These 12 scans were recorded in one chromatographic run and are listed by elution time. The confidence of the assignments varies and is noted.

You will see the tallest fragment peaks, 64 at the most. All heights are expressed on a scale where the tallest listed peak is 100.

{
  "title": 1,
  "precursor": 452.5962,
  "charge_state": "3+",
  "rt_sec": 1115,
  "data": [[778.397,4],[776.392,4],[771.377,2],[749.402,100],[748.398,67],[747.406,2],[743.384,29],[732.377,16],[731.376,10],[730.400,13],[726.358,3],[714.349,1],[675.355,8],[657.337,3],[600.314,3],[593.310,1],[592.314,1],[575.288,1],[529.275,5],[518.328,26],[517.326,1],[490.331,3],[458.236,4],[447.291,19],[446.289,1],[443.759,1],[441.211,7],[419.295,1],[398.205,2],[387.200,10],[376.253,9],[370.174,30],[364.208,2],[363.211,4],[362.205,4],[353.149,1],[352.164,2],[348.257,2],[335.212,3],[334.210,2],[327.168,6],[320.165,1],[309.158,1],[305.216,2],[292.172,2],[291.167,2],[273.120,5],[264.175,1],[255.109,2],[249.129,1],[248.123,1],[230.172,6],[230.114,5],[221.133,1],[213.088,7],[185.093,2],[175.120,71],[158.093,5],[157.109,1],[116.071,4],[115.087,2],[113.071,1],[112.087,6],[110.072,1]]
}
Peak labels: no assignments
Peptide candidates: none found

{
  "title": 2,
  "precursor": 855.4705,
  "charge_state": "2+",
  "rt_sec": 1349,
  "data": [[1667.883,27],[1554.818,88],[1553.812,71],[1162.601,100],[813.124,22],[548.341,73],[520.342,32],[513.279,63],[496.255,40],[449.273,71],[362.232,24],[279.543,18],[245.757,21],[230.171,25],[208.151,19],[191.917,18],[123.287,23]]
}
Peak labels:
y5 513.279
y12 1162.601
b1 362.232
b2 449.273
b3 548.341
y5-NH3 496.255
a3 520.342
Peptide candidates:
1. (+304.21)-GSVPGPAAQQPPGSR (0.90)
Error: +4.9 ppm
Taxon: Mus musculus

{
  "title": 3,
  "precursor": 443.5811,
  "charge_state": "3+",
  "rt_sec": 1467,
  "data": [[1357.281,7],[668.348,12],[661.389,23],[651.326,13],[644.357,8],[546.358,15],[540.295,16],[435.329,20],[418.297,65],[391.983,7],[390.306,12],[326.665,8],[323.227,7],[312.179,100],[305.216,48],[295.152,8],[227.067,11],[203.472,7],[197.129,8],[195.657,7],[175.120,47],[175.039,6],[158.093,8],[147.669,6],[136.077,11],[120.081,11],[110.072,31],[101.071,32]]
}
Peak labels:
y1 175.120
y2 312.179
y4 540.295
y5 668.348
b1 418.297
b2 546.358
b3 661.389
y1-NH3 158.093
y2-NH3 295.152
y5-NH3 651.326
b3-NH3 644.357
a1 390.306
imm Q 101.071
imm H 110.072
intact tag 305.216
Peptide candidates:
1. (+304.21)-LQDQLDHR (0.95)
Error: +3.4 ppm
Taxon: Mus musculus

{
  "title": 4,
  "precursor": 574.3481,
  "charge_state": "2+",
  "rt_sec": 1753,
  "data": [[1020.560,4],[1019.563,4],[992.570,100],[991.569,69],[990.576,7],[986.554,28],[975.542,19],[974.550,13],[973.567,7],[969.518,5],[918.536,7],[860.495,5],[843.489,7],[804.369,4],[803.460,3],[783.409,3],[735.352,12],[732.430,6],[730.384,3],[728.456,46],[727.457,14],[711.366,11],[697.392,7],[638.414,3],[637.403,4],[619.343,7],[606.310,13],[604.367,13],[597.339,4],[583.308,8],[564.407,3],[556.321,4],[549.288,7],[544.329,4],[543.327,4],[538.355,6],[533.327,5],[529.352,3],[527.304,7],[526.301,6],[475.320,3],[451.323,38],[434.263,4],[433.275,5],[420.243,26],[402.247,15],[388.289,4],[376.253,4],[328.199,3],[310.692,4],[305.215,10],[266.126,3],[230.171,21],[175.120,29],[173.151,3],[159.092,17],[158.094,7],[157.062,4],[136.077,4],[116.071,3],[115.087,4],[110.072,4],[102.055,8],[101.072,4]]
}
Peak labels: no assignments
Peptide candidates: no peptide assigned

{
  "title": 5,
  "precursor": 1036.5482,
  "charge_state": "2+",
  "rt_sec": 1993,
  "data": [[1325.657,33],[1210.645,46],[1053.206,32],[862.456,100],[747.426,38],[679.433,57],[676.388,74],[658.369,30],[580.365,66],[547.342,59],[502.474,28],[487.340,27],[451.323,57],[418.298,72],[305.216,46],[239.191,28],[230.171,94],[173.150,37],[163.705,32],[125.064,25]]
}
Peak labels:
y1 451.323
y2 580.365
y8 1325.657
b1 418.298
b2 547.342
b4 747.426
intact tag 305.216
Peptide candidates:
1. (+304.21)-LEAERGEQQM(+15.99)EK(+304.21) (0.60)

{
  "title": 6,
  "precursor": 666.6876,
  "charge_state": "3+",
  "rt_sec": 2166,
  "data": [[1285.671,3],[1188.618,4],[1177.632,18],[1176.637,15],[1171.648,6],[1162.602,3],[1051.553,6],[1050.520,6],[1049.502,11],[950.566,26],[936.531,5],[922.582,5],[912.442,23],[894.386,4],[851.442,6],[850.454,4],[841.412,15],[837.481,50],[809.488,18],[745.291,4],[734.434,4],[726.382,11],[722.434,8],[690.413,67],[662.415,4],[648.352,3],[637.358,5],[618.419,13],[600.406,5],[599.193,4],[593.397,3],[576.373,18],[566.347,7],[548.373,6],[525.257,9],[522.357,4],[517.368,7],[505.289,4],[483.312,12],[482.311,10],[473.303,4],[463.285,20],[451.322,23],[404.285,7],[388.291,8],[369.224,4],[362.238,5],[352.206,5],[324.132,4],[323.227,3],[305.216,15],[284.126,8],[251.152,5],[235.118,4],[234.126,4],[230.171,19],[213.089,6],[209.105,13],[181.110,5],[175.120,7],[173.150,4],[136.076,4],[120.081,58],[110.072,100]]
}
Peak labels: no assignments
Peptide candidates: no peptide assigned
Part of the spectrum fits: (+304.21)-GTINFLHADC(+57.02)DK(+304.21) [z=3] - y1 451.322, b2 463.285, y2 566.347, b4 690.413, y3 726.382, b5 837.481, y5 912.442, b6 950.566, y6 1049.502

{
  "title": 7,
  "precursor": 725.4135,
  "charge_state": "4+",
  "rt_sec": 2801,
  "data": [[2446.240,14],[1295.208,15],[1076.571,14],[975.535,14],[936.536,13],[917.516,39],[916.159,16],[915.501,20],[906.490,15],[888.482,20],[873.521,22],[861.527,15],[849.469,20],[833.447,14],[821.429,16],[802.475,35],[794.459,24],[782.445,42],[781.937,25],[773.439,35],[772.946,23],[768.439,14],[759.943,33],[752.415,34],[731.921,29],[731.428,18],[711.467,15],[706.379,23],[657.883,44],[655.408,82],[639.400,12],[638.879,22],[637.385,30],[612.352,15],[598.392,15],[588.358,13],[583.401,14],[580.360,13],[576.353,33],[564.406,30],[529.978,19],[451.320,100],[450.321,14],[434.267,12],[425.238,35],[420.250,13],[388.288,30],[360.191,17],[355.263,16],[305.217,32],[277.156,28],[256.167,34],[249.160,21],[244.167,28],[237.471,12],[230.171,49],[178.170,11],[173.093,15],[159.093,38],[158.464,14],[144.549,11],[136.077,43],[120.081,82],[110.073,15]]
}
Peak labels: no assignments
Peptide candidates: none found

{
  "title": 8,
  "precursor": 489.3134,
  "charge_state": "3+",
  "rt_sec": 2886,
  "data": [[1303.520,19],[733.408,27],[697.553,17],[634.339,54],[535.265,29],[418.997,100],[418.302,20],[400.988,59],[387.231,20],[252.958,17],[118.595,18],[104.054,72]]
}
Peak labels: no assignments
Peptide candidates: no peptide assigned

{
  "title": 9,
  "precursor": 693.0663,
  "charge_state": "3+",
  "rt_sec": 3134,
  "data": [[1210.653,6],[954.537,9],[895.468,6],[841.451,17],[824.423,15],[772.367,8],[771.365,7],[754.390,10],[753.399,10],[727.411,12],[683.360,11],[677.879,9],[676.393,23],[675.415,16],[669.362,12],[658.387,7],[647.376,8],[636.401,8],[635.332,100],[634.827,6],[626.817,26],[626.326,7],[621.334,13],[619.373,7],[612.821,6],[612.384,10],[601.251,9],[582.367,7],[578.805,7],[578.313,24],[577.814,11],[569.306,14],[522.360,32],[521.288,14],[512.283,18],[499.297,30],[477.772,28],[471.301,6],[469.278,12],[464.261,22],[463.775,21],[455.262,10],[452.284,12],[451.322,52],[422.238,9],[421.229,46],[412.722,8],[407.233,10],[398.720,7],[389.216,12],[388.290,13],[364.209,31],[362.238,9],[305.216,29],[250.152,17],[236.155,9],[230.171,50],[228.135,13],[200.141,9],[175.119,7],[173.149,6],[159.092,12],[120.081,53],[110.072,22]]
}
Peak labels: no assignments
Peptide candidates: unassigned

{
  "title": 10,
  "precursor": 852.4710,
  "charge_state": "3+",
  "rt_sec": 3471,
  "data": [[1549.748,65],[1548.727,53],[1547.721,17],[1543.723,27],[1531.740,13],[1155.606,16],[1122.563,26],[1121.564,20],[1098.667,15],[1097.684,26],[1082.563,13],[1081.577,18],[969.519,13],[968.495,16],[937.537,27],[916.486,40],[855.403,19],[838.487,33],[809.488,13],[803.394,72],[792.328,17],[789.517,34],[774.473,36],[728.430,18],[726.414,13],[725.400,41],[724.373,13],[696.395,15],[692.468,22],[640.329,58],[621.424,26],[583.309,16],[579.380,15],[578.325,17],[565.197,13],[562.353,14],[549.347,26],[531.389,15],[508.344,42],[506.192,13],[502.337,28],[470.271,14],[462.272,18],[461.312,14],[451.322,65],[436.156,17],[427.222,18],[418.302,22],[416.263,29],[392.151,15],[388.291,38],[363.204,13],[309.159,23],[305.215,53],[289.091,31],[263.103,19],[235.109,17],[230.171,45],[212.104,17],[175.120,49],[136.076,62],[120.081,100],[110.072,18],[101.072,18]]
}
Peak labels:
y1 451.322
y2 508.344
y3 621.424
y4 692.468
y5 789.517
y8 1097.684
b3 436.156
b4 565.197
b6 792.328
int PPN 309.159
int DFEN 506.192
imm F 120.081
intact tag 305.215
Peptide candidates:
1. (+42.01)-MDFENLFSK(+304.21)PPNPALGK(+304.21) (0.95)
Error: +6.3 ppm
Taxon: Mus musculus

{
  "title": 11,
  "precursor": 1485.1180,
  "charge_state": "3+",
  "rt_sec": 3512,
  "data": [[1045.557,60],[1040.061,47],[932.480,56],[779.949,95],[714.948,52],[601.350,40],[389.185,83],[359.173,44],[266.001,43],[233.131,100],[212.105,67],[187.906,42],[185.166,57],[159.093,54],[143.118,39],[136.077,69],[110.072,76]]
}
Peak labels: no assignments
Peptide candidates: unassigned

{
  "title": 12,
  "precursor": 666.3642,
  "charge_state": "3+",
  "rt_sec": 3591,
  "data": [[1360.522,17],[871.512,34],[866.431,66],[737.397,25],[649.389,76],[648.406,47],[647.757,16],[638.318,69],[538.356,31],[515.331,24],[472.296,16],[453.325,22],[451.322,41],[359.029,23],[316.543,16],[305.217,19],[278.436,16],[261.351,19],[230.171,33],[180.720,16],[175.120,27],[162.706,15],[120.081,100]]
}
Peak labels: no assignments
Peptide candidates: none found

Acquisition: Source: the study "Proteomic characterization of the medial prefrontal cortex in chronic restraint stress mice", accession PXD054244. Organism of origin: Mus musculus. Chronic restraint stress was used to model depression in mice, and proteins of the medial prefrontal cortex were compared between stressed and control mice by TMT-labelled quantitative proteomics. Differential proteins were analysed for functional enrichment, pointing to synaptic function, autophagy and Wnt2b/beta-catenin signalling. Conditions of this sample: material: medial prefrontal cortex. The enzyme used for digestion was trypsin. Spectrometer: Orbitrap Fusion Lumos.